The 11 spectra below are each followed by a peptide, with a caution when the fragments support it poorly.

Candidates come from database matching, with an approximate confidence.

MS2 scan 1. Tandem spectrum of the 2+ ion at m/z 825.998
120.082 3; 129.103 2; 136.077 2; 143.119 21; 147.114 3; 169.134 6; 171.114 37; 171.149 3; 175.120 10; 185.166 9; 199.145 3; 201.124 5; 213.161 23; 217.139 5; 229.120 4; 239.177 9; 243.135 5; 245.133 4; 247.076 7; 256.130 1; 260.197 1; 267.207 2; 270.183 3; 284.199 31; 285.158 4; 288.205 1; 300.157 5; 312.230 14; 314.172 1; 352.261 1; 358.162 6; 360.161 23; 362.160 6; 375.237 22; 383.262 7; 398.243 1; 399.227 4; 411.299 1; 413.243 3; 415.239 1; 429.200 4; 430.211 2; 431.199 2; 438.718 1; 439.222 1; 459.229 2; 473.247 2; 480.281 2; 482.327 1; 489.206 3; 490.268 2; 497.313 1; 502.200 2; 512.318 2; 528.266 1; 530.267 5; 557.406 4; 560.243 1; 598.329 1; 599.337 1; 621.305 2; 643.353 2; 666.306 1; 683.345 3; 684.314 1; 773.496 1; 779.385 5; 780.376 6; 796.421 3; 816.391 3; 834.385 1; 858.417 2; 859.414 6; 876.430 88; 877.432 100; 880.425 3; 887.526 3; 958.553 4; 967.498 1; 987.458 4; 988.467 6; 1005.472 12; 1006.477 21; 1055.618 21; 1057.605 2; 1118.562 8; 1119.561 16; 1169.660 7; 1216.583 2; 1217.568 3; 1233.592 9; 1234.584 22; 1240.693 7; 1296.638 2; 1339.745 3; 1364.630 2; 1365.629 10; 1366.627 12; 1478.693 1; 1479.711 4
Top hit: VLVVANPANTN[+0.9840]ALILK 0.55; VLVVANPAN[+0.9840]TNALILK 0.30
Too few site-determining ions to place the modification firmly.
What each peak is for the first candidate: 129.10 = y1-H2O, 147.11 = y1, 185.17 = a2, 213.16 = b2, 260.20 = y2, 312.23 = b3, 411.30 = b4, 557.41 = y5, 887.53 = y8, 958.55 = y9, 1055.62 = y10, 1169.66 = y11, 1240.69 = y12

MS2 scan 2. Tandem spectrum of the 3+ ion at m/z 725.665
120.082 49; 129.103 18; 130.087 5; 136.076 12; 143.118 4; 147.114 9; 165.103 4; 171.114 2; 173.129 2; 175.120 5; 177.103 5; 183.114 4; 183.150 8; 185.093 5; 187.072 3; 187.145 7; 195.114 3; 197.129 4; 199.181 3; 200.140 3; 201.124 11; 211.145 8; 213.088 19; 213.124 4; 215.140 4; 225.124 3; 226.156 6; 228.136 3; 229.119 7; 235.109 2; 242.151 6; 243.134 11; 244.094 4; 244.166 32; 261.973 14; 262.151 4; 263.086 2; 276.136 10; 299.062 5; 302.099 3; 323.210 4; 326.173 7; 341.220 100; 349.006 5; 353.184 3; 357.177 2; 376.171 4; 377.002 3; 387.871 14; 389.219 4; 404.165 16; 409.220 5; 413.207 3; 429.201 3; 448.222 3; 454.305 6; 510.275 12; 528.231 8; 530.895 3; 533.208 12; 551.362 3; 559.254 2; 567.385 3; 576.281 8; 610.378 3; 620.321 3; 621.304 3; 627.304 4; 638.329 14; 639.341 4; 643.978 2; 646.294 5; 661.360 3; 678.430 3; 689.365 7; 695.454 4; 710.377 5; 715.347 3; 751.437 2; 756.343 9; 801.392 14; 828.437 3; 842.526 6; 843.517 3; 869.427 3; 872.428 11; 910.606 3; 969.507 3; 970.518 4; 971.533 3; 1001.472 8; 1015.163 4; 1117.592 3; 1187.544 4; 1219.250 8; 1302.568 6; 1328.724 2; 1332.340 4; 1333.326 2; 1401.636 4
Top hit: C[+39.9949]FLELQVDGEEAYQTFSR 0.70
What each peak is: 120.08 = imm F, 136.08 = imm Y, 175.12 = y1, 262.15 = y2, 263.09 = a2, 302.10 = internal DGE, 341.22 = internal LQV, 376.17 = a3, 404.17 = b3, 409.22 = y3, 510.28 = y4, 533.21 = b4, 620.32 = y5-H2O, 621.30 = y5-NH3, 638.33 = y5, 646.29 = b5, 756.34 = b6-H2O, 801.39 = y6, 872.43 = y7, 1001.47 = y8, 1187.54 = y10, 1302.57 = y11, 1401.64 = y12

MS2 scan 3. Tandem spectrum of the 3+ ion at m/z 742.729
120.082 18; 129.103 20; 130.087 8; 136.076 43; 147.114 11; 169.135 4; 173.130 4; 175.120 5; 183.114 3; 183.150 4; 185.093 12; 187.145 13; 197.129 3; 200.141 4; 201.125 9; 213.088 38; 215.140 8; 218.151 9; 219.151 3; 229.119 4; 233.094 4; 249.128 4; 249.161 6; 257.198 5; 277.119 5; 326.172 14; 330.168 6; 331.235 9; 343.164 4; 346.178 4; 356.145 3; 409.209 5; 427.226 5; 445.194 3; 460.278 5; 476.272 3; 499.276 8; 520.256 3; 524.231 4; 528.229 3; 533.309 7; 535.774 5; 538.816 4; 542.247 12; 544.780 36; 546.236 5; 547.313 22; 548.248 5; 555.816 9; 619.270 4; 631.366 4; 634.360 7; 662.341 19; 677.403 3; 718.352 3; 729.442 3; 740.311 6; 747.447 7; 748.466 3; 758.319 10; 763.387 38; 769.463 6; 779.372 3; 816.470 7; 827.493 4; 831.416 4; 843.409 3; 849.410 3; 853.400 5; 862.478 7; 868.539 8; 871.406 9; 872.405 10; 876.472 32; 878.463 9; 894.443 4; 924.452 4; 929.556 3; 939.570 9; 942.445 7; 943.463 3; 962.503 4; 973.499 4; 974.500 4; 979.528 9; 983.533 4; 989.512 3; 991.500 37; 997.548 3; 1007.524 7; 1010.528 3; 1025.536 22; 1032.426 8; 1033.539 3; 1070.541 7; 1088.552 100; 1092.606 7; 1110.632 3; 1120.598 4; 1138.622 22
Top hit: no reliable match

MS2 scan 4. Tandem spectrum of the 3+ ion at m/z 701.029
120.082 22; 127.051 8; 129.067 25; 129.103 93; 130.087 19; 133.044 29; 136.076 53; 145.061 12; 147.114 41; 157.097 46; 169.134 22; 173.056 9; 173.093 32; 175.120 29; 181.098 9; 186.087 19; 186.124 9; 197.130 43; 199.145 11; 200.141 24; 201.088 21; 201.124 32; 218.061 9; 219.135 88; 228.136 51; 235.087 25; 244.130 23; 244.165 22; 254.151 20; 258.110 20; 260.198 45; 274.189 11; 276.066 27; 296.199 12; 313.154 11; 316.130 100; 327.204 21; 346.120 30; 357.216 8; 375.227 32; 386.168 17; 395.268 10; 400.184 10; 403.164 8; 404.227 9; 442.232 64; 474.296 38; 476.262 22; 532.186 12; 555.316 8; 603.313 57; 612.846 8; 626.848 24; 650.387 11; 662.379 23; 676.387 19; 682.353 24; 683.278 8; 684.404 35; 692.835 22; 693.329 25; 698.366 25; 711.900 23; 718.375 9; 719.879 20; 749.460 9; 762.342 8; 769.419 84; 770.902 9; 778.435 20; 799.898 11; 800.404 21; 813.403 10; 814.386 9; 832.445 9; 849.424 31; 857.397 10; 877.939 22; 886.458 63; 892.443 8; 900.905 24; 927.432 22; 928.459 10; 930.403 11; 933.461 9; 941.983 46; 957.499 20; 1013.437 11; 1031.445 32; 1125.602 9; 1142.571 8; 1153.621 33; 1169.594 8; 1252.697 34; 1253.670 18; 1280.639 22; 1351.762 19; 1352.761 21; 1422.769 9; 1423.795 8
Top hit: VGSSSGKPT[+27.9949]KPVVVADC[+57.0215]GQLS 0.75; VGSSSGKPTK[+27.9949]PVVVADC[+57.0215]GQLS 0.10
Too few site-determining ions to place the modification firmly.
Protein's organism: Arabidopsis thaliana
What each peak is for the first candidate: 129.10 = a2, 133.04 = imm C(cam), 157.10 = b2, 201.12 = y2-H2O, 219.14 = y2, 244.13 = b3, 296.20 = internal PVV, 313.15 = b4-H2O, 346.12 = internal C[+57.0215]GQ, 395.27 = internal PVVV, 400.18 = b5-H2O, 603.31 = b7, 626.85 = b13²⁺, 650.39 = internal PT[+27.9949]KPVV, 676.39 = b14²⁺, 682.35 = b8-H2O, 692.84 = y13-NH3²⁺, 711.90 = b15²⁺, 769.42 = b16²⁺, 849.42 = b17²⁺, 877.94 = b18²⁺, 933.46 = b19-NH3²⁺, 941.98 = b19²⁺, 957.50 = b10, 1153.62 = b12, 1252.70 = b13, 1351.76 = b14, 1352.76 = b14 13C, 1422.77 = b15

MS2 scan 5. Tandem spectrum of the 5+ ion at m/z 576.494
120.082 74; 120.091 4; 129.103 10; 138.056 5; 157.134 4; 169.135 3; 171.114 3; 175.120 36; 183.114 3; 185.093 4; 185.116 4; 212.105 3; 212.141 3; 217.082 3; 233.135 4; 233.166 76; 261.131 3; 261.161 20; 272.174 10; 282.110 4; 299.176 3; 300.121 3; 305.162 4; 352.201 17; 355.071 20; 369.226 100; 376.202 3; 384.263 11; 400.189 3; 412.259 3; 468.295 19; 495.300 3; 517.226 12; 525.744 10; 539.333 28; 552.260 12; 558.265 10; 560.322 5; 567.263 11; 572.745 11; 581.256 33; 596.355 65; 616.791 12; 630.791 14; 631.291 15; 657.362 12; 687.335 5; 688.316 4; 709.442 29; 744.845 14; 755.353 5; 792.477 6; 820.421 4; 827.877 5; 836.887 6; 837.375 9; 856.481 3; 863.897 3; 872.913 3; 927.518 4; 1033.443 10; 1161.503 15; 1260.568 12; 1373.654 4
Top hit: FIPSNTFAHYDQVLDTTAM[+15.9949]LGAVPPR with an M+1 precursor 0.90
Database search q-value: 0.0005
What each peak is: 120.08 = imm F, 171.11 = internal LG, 175.12 = y1, 185.09 = internal PS, 185.12 = y3²⁺, 217.08 = internal DT, 233.17 = a2, 261.16 = b2, 272.17 = y2, 352.20 = y3-NH3, 369.23 = y3, 468.30 = y4, 539.33 = y5, 596.36 = y6, 709.44 = y7, 792.48 = y8-CH4SO, 856.48 = y8, 927.52 = y9

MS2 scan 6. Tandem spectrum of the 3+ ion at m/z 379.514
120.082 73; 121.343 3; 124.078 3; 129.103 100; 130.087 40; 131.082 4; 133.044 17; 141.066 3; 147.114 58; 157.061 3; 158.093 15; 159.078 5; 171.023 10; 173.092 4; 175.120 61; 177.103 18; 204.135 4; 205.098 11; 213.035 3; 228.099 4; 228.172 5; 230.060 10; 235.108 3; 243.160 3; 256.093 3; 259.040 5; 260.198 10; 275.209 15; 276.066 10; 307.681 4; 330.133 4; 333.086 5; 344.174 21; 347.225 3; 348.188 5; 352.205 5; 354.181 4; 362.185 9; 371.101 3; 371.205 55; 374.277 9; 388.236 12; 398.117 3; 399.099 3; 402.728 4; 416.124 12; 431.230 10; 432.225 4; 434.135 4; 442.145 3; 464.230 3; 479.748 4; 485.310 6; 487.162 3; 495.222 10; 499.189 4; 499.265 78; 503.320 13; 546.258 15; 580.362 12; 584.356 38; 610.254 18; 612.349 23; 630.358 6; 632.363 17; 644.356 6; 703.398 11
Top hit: C[+57.0215]N[+0.9840]GTAEEVKK 0.99
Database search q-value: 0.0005
Protein's organism: Arabidopsis thaliana
What each peak is: 129.10 = y1-H2O, 130.09 = y1-NH3, 133.04 = a1, 147.11 = y1, 243.16 = y4-H2O²⁺, 259.04 = b2-NH3, 275.21 = y2, 276.07 = b2, 307.68 = y5-H2O²⁺, 330.13 = internal AEE, 333.09 = b3, 352.21 = y6²⁺, 374.28 = y3, 402.73 = y7²⁺, 416.12 = b4-H2O, 434.14 = b4, 479.75 = y9-H2O²⁺, 485.31 = y4-H2O, 487.16 = b5-H2O, 503.32 = y4, 632.36 = y5, 703.40 = y6

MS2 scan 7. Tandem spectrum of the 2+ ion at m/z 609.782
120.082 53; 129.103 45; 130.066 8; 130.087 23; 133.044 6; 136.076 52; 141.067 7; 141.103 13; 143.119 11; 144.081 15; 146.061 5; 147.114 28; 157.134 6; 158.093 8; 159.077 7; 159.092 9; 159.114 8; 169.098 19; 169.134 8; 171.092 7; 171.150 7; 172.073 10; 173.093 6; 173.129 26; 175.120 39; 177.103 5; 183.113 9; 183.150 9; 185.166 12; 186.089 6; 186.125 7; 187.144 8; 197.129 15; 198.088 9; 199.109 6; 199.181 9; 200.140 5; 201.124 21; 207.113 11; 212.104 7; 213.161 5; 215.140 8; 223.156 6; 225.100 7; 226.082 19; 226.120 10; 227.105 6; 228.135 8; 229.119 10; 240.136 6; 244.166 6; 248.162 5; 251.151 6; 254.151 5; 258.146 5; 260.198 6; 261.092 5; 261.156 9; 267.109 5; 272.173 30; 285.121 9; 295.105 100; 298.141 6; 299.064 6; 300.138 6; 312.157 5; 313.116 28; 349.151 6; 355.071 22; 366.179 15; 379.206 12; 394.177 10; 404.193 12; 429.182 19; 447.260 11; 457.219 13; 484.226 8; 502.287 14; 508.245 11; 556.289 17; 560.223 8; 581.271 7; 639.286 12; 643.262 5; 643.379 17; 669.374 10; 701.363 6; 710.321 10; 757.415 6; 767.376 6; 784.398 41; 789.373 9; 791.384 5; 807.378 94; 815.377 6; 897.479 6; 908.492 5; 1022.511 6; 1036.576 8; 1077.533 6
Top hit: GN[-17.0265]ASVPAMEMTK 0.60
What each peak is: 129.10 = y1-H2O, 130.09 = y1-NH3, 147.11 = y1, 198.09 = a3, 226.08 = b3, 240.14 = internal ASV-H2O, 248.16 = y2, 258.15 = internal ASV, 285.12 = a4, 295.11 = b4-H2O, 300.14 = internal PAM, 313.12 = b4, 379.21 = y3, 394.18 = b5-H2O, 404.19 = y7²⁺, 429.18 = internal PAME, 508.25 = y4, 560.22 = internal PAMEM, 581.27 = y11²⁺, 639.29 = y5, 710.32 = y6, 789.37 = y7-H2O, 807.38 = y7

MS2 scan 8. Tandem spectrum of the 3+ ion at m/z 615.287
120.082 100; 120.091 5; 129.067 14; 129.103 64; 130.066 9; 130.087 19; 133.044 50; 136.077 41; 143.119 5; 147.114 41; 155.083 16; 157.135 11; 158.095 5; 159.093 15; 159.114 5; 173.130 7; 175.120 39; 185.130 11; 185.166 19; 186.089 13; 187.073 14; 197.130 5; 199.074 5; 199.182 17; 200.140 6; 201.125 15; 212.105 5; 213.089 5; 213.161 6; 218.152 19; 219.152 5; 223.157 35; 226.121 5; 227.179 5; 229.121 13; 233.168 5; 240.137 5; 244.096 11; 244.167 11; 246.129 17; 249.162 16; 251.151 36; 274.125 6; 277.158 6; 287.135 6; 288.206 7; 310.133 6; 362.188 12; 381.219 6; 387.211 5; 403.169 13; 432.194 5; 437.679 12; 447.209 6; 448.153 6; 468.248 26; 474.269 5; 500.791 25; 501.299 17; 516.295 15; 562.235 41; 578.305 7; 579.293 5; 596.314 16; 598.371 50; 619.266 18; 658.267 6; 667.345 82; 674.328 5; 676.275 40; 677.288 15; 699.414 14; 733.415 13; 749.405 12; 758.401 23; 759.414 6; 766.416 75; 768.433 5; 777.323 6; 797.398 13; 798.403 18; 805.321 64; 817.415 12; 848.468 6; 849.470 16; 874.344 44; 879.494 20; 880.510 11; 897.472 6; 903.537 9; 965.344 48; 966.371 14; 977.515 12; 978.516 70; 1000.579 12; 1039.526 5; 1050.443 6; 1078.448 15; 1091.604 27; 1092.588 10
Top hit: M[+15.9949]FVAD[-18.0106]GGEC[+57.0215]LVAQSYAK 0.75
What each peak is: 120.08 = imm F, 129.10 = y1-H2O, 130.09 = y1-NH3, 133.04 = imm C(cam), 136.08 = imm Y, 147.11 = y1, 200.14 = y2-H2O, 201.13 = y2-NH3, 218.15 = y2, 244.10 = internal GGE, 287.14 = internal AQS, 381.22 = y3, 403.17 = internal EC[+57.0215]L, 447.21 = b4-H2O, 468.25 = y4, 562.24 = b5, 578.31 = y5-H2O, 596.31 = y5, 619.27 = b6, 658.27 = b7-H2O, 667.35 = y6, 676.28 = b7, 766.42 = y7, 777.32 = a8, 805.32 = b8, 879.49 = y8, 965.34 = b9, 1039.53 = y9, 1050.44 = a10, 1078.45 = b10

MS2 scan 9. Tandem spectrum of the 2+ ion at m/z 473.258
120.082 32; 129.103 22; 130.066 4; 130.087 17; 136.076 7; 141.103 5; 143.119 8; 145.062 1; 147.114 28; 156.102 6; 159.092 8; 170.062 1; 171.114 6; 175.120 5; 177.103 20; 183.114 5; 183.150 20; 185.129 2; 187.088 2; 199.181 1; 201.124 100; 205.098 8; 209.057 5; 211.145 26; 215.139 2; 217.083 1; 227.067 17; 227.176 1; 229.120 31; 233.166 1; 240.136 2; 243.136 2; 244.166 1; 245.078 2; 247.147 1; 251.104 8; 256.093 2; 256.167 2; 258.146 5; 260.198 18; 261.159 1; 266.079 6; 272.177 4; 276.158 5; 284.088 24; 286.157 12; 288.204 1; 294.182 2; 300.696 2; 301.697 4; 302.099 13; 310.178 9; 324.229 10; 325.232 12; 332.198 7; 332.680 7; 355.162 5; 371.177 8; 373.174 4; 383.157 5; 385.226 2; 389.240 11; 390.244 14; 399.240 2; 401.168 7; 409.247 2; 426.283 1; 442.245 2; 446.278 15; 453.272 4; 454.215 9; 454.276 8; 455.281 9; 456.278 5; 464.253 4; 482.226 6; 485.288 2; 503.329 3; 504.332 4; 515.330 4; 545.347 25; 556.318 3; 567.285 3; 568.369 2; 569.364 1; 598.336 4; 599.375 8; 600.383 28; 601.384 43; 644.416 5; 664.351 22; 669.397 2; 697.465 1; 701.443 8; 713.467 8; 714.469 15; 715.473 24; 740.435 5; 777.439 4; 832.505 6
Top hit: ES[+27.9949]GVVWLK 0.75; [+27.9949]-ESGVVWLK 0.15
Too few site-determining ions to place the modification firmly.
What each peak is for the first candidate: 129.10 = y1-H2O, 130.09 = y1-NH3, 147.11 = y1, 159.09 = imm W, 217.08 = a2, 227.07 = b2-H2O, 245.08 = b2, 256.17 = internal GVV, 260.20 = y2, 284.09 = b3-H2O, 302.10 = b3, 373.17 = a4, 383.16 = b4-H2O, 385.23 = internal VVW, 399.24 = internal VWL, 401.17 = b4, 442.25 = internal GVVW, 446.28 = y3, 464.25 = prec-H2O²⁺, 482.23 = b5-H2O, 545.35 = y4, 644.42 = y5, 701.44 = y6

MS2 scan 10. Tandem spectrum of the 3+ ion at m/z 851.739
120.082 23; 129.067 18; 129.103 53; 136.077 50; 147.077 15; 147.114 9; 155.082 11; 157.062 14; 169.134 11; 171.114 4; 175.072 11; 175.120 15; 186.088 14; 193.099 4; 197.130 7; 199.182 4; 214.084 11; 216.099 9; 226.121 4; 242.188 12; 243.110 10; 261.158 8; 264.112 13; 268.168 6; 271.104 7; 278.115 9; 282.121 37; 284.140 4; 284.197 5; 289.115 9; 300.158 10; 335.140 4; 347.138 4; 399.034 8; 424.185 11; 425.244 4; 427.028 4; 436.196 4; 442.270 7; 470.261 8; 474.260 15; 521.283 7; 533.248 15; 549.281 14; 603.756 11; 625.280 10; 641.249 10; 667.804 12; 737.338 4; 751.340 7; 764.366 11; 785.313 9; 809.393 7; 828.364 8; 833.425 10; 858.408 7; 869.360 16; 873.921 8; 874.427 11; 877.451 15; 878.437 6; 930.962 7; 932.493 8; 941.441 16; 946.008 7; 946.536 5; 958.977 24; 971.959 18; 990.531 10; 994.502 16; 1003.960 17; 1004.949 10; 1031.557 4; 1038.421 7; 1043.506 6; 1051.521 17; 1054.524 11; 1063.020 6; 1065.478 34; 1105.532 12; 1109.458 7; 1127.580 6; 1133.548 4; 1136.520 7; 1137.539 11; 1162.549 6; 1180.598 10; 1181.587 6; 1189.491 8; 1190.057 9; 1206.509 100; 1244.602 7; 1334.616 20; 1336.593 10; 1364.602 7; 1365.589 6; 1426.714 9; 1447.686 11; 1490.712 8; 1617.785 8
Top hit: SSGGYNAGLEGLLKPAD[-18.0106]GVC[+57.0215]GC[+57.0215]FNK 0.85
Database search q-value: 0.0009
What each peak is: 120.08 = imm F, 129.10 = y1-H2O, 136.08 = imm Y, 147.08 = a2, 147.11 = y1, 157.06 = b2-H2O, 175.07 = b2, 214.08 = b3-H2O, 243.11 = internal NAG, 261.16 = y2, 271.10 = b4-H2O, 278.12 = internal GGY, 284.20 = internal GLL, 289.12 = b4, 300.16 = internal GLE, 603.76 = y11²⁺, 625.28 = y5, 667.80 = y12²⁺, 785.31 = y6, 809.39 = y15²⁺, 873.92 = y16²⁺, 874.43 = y16²⁺ 13C, 958.98 = y18²⁺, 994.50 = y19²⁺, 1038.42 = y9, 1051.52 = y20²⁺, 1109.46 = y10, 1189.49 = y11-NH3, 1190.06 = y23²⁺, 1206.51 = y11, 1334.62 = y12, 1447.69 = y13, 1617.79 = y15

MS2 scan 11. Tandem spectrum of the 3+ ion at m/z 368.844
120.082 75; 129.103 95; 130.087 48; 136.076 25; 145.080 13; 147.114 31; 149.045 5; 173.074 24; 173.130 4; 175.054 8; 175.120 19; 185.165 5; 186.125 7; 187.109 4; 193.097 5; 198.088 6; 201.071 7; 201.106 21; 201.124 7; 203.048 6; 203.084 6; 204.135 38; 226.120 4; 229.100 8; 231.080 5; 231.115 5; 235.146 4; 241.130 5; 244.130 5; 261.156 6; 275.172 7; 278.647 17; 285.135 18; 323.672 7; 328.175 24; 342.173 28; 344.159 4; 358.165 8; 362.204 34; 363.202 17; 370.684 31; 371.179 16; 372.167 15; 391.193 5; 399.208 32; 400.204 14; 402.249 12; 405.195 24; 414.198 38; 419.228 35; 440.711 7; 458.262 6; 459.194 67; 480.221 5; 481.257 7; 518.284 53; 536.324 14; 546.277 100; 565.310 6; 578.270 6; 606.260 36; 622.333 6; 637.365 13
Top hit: M[+15.9949]TLD[-18.0106]FHTNK 0.45; M[+15.9949]T[-18.0106]LDFHTNK 0.40
Too few site-determining ions to place the modification firmly.
What each peak is for the first candidate: 120.08 = imm F, 129.10 = y1-H2O, 130.09 = y1-NH3, 147.11 = y1, 231.08 = b2-H2O, 241.13 = y4-H2O²⁺, 244.13 = y2-NH3, 261.16 = y2, 323.67 = y5²⁺, 344.16 = b3-H2O, 362.20 = y3, 372.17 = b6²⁺, 459.19 = b4, 481.26 = y4-H2O, 578.27 = a5, 606.26 = b5

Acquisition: Species: Arabidopsis thaliana. The digesting enzyme was trypsin. Mass spectrometer: Q Exactive.